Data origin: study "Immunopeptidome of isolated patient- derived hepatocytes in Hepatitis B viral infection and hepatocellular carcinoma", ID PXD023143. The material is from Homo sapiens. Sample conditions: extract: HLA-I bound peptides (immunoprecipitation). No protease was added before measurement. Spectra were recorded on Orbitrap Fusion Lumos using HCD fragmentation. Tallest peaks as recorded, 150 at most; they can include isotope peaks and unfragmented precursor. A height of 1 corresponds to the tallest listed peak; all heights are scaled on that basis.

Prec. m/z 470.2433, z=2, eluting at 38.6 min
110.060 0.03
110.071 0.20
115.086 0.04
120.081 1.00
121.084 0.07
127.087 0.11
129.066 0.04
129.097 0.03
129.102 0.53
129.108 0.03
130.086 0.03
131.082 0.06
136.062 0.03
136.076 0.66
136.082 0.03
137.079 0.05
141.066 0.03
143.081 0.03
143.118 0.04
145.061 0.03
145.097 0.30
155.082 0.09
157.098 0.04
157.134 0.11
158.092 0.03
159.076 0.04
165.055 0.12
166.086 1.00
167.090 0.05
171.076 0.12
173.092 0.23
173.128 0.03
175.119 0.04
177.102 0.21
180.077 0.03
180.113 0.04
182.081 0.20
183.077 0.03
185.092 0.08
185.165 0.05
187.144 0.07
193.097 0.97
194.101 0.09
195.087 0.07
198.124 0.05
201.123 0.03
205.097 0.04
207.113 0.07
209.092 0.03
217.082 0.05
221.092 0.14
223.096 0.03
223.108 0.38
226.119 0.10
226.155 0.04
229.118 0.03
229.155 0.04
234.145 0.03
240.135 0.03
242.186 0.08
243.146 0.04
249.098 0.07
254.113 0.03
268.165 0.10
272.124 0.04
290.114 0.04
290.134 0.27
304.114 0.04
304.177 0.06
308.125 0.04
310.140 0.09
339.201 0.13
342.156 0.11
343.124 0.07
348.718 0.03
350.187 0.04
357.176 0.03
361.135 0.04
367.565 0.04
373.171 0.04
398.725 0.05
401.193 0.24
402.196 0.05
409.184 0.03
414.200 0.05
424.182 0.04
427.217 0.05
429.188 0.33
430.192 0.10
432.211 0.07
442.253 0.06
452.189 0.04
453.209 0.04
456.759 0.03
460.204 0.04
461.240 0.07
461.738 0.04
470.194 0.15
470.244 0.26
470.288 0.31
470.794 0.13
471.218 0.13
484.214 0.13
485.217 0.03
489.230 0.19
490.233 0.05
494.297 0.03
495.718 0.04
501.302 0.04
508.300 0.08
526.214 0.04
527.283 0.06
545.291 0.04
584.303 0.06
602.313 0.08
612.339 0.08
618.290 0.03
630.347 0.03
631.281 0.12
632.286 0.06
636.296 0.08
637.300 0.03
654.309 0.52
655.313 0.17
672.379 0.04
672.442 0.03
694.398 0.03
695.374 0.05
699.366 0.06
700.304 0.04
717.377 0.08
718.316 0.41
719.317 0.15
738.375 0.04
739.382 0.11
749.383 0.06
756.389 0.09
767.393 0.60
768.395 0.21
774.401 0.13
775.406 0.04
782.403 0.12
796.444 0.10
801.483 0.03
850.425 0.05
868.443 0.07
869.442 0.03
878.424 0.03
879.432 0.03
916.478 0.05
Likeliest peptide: ATIKSESGF (secure)
Modifications: none; Formula: C41H66N10O15; Mass error: +1.2 ppm; Bonds covered: 8 of 8; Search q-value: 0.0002; From protein: Factor VII-activating protease (HABP2, Q14520); Position in protein: 552-560; Taxon: Homo sapiens; Measured neutral mass: 938.472 Da; Residues whose order the peaks leave open: none
Ion assignments: Imm-F = 120.08, Imm-F 13C = 121.08, a2 = 145.10, b2-H2O = 155.08, y1 = 166.09, y1 13C = 167.09, b2 = 173.09, y2-H2O = 205.10, y2 = 223.11, b3-H2O = 268.17, int SES = 304.11, y3 = 310.14, b7-H2O++ = 350.19, int SESG = 361.14, int KSES = 432.21, precursor-H2O++ = 461.24, precursor-H2O++ 13C = 461.74, precursor++ = 470.24, b5 = 501.30, y5 = 526.21, b6-H2O = 612.34, b6 = 630.35, y6-H2O = 636.30, y6-H2O 13C = 637.30, y6 = 654.31, y6 13C = 655.31, b7-H2O = 699.37, b7 = 717.38, y7-H2O = 749.38, b8-H2O = 756.39, y7 = 767.39, y7 13C = 768.40, b8 = 774.40, b8 13C = 775.41, y8-H2O = 850.43, y8 = 868.44, y8 13C = 869.44